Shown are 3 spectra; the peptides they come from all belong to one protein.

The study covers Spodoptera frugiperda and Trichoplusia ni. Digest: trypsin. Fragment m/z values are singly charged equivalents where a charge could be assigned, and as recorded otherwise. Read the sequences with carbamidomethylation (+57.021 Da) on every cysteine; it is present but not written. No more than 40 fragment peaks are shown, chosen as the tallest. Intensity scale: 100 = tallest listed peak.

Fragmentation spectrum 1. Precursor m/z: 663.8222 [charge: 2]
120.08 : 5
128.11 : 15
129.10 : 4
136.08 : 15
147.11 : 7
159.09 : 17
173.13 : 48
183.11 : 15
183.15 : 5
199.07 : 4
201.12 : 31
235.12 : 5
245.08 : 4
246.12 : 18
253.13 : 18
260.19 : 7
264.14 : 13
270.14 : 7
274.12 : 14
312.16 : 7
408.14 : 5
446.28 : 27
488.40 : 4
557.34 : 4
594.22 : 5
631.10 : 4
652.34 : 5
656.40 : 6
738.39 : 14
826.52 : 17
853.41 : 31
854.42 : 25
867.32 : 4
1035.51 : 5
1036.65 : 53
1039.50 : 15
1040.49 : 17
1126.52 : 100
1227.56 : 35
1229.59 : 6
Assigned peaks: 147.11 -> y1, 260.19 -> y2, 446.28 -> y3, 738.39 -> y5, 853.41 -> y6, 1039.50 -> y7, 1126.52 -> y8, 1227.56 -> y9, 201.12 -> b2, 129.10 -> y1-H2O, 183.11 -> b2-H2O, 270.14 -> b3-H2O, 173.13 -> a2, 245.08 -> DE internal, 246.12 -> SW-CO internal, 274.12 -> SW internal, 408.14 -> DEY internal, 594.22 -> WDEY internal, 136.08 -> immonium Y, 159.09 -> immonium W
Interpretation: VTSWDEYWLK
ID confidence: 0.99
Other contenders: none

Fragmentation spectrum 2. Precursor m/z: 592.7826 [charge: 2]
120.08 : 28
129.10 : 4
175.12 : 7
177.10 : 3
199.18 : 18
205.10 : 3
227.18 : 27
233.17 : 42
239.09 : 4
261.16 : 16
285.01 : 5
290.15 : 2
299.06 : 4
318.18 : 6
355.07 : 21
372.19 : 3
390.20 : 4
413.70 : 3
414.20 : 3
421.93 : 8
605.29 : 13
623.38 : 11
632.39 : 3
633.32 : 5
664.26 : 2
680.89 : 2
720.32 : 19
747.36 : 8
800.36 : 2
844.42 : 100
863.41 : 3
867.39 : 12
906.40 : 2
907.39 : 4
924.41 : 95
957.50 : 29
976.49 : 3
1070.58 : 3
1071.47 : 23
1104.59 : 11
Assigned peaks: 390.20 -> y3, 605.29 -> y5, 720.32 -> y6, 867.39 -> y7, 1071.47 -> y9, 261.16 -> b2, 318.18 -> b3, 924.41 -> b8, 129.10 -> y1-H2O, 372.19 -> y3-H2O, 906.40 -> b8-H2O, 907.39 -> b8-NH3, 233.17 -> a2, 177.10 -> FG-CO internal, 205.10 -> FG internal, 120.08 -> immonium F
Interpretation: LFGFDSQENK
ID confidence: 0.99
Other contenders: none

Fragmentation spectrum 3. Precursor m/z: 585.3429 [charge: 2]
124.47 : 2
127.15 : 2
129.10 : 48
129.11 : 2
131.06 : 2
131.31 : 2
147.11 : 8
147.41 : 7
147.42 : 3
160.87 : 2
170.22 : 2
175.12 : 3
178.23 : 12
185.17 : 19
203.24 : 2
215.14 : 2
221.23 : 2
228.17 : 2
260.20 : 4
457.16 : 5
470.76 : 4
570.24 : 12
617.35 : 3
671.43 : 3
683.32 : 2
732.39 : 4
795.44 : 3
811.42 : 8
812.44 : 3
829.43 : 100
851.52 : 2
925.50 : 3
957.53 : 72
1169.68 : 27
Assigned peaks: 147.11 -> y1, 260.20 -> y2, 617.35 -> y5, 732.39 -> y6, 829.43 -> y7, 957.53 -> y8, 129.10 -> y1-H2O, 811.42 -> y7-H2O, 470.76 -> y8-NH3++, 185.17 -> a2, 1169.68 -> prec, 228.17 -> VK internal, 457.16 -> PDDE internal, 570.24 -> PDDEL internal
Interpretation: LVKPDDELLK
ID confidence: 0.99
Other contenders: none

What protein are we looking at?
Tubulin-specific chaperone C isoform X2 (LOC113497281, A0A7E5VW48, Trichoplusia ni).

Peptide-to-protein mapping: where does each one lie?
LVKPDDELLK (25-34), LFGFDSQENK (219-228), VTSWDEYWLK (378-387).

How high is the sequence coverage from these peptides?
Covered residues: 30/390 (8%).